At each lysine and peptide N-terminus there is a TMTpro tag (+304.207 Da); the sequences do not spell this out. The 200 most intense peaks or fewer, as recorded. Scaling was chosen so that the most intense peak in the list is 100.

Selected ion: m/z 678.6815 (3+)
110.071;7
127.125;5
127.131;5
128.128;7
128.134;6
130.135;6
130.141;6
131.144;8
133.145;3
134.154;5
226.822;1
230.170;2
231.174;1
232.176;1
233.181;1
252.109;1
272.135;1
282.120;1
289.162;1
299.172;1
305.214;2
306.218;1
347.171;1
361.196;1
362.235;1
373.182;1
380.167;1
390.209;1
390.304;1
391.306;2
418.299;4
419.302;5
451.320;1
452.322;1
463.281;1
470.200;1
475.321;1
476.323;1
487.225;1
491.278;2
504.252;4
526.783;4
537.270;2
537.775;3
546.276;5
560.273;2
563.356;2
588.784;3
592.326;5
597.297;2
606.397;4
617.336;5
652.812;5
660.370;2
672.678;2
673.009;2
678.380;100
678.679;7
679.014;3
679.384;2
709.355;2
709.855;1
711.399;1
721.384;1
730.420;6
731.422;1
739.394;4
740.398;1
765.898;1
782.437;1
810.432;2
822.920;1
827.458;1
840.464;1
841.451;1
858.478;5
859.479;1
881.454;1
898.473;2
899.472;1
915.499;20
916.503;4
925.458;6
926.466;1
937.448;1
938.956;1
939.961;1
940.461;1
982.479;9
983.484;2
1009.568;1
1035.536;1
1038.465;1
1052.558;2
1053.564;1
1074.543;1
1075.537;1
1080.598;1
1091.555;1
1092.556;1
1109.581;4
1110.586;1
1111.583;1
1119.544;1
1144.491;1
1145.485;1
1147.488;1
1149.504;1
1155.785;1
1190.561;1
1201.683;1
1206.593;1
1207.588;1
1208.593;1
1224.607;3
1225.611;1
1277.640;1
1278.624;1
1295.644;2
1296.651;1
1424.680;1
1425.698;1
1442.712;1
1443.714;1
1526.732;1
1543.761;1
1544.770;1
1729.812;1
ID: GETFADGHGQLLNTNR
Match confidence: 0.99
PTMs: only the fixed ones; Elemental formula: C80[13C]7H137N25[15N]2O29; Theoretical neutral mass: 2033.0251 Da; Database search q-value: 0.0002; Neutral mass: 2033.023 Da; Order not fixed by the main ion series: N15-R16
Peak annotations: 289.16 is y2, 390.21 is y3, 504.25 is y4, 617.34 is y5, 730.42 is y6, 858.48 is y7, 915.50 is y8, 1052.56 is y9, 526.78 is y9 2+, 1109.58 is y10, 1224.61 is y11, 1295.64 is y12, 1442.71 is y13, 1543.76 is y14, 362.24 is b1, 491.28 is b2, 592.33 is b3, 739.39 is b4, 810.43 is b5, 925.46 is b6, 982.48 is b7, 1119.54 is b8, 560.27 is b8 2+, 588.78 is b9 2+, 652.81 is b10 2+, 709.36 is b11 2+, 765.90 is b12 2+, 822.92 is b13 2+, 272.14 is y2-NH3, 373.18 is y3-NH3, 487.23 is y4-NH3, 840.46 is y7-H2O, 841.45 is y7-NH3, 898.47 is y8-NH3, 1035.54 is y9-NH3, 1092.56 is y10-NH3, 1206.59 is y11-H2O, 1207.59 is y11-NH3, 1277.64 is y12-H2O, 1278.62 is y12-NH3, 1425.70 is y13-NH3, 1526.73 is y14-NH3, 721.38 is b4-H2O, 463.28 is a2, 711.40 is a4, 782.44 is a5, 672.68 is parent-H2O 3+, 678.68 is parent 3+, 252.11 is int(GHG), 299.17 is int(GQL), 380.17 is int(GHGQ), 110.07 is H immonium, 305.21 is cleaved tag, 127.13 is reporter, 127.13 is reporter, 128.13 is reporter, 128.13 is reporter, 130.14 is reporter, 130.14 is reporter, 131.14 is reporter, 133.15 is reporter, 134.15 is reporter, 306.22 is cleaved tag isotope, 673.01 is parent-H2O 3+ isotope, 679.01 is parent 3+ isotope, 709.86 is b11 2+ isotope, 731.42 is y6 isotope, 740.40 is b4 isotope, 859.48 is y7 isotope, 899.47 is y8-NH3 isotope, 916.50 is y8 isotope, 926.47 is b6 isotope, 983.48 is b7 isotope, 1053.56 is y9 isotope, 1110.59 is y10 isotope, 1111.58 is y10 2nd isotope, 1208.59 is y11-NH3 isotope, 1225.61 is y11 isotope, 1296.65 is y12 isotope, 1443.71 is y13 isotope, 1544.77 is y14 isotope

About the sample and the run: Proteins were subjected to digestion with trypsin. The instrument in this experiment was Orbitrap Fusion Lumos.